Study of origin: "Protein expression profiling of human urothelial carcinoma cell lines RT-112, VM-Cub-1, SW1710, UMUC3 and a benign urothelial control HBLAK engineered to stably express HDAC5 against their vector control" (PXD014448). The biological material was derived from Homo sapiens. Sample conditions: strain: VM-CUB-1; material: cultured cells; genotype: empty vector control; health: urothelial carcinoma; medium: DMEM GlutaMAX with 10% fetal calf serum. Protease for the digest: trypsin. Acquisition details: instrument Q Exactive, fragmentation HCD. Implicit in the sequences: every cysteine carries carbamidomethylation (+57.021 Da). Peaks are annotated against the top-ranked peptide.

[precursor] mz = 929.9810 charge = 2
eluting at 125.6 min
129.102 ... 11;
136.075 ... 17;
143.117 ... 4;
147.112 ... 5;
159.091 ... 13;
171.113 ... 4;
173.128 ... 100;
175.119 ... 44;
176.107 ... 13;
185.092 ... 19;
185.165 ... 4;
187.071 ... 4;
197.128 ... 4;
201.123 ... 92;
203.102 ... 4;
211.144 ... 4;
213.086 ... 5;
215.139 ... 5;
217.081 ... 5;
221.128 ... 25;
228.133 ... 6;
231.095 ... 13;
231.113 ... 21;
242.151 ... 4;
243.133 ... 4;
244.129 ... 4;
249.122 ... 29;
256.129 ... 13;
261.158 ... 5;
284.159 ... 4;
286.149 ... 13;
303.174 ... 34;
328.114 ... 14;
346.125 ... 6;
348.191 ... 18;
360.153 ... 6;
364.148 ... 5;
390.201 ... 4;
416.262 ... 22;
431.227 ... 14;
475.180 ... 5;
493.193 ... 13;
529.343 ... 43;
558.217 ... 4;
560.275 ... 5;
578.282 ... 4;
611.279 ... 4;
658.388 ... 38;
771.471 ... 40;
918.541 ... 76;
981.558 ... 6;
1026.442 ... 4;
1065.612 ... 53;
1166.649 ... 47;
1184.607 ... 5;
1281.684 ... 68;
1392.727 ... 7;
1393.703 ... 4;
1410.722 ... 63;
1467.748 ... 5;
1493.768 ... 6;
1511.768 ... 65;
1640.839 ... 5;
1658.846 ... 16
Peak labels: y1 175.12 | y2 303.17 | y3 416.26 | y4 529.34 | y5 658.39 | y6 771.47 | y7 918.54 | y8 1065.61 | y9 1166.65 | y10 1281.68 | y11 1410.72 | y12 1511.77 | y13 1658.85 | b2 201.12 | b3 348.19 | b5 578.28 | y2-NH3 286.15 | y11-H2O 1392.73 | y11-NH3 1393.70 | y12-H2O 1493.77 | y13-H2O 1640.84 | b4-H2O 431.23 | b5-H2O 560.28 | a2 173.13 | internal TE-CO 203.10 | internal TE-H2O 213.09 | internal LE-CO 215.14 | internal DT 217.08 | internal FT-CO 221.13 | internal TE 231.10 | internal FT-H2O 231.11 | internal IQ 242.15 | internal LE 243.13 | internal FT 249.12 | internal LF 261.16 | internal TED-H2O 328.11 | internal TED 346.13 | internal DTF 364.15 | internal FLE 390.20 | internal FTED 493.19
Matches:
* SLFTEDTFFLELIQR (0.99)
Mods: none
Monoisotopic mass: 1857.9513 Da
Cleavages seen: 13 of 14
Protein's organism: Homo sapiens
Precursor neutral mass: 1857.947 Da
Stretches of unproven order: S1-L2